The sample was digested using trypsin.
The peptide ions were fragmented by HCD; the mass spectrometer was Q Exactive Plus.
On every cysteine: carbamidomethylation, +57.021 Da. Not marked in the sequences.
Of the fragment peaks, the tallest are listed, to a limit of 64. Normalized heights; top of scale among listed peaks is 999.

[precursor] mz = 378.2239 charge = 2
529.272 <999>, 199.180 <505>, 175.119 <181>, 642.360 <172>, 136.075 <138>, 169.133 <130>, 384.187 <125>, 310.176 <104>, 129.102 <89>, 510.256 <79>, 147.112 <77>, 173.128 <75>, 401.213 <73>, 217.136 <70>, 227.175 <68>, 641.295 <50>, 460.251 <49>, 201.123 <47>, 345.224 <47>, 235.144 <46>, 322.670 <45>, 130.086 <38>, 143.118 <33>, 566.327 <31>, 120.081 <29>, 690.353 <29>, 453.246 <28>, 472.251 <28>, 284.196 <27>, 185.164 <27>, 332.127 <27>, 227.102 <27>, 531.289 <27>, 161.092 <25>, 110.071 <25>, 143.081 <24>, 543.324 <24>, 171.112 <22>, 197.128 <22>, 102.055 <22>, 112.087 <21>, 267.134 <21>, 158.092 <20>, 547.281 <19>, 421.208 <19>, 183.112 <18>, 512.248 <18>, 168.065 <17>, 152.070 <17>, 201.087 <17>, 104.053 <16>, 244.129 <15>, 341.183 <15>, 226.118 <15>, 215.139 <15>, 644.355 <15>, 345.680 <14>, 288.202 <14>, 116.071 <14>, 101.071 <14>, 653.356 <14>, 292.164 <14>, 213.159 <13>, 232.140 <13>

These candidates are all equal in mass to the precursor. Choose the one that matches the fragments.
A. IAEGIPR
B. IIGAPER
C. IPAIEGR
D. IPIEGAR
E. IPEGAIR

Answer: B

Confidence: near certain
Identified fragments:
immonium E: 102.06
immonium R-NH3: 112.09
internal IG-CO: 143.12
y1-NH3: 158.09
internal IG: 171.11
y1: 175.12
a2: 199.18
internal GAP: 226.12
internal PE: 227.10
b2: 227.18
b3: 284.20
y3-NH3: 384.19
y3: 401.21
y4: 472.25
y5-NH3: 512.25
y5: 529.27
y6: 642.36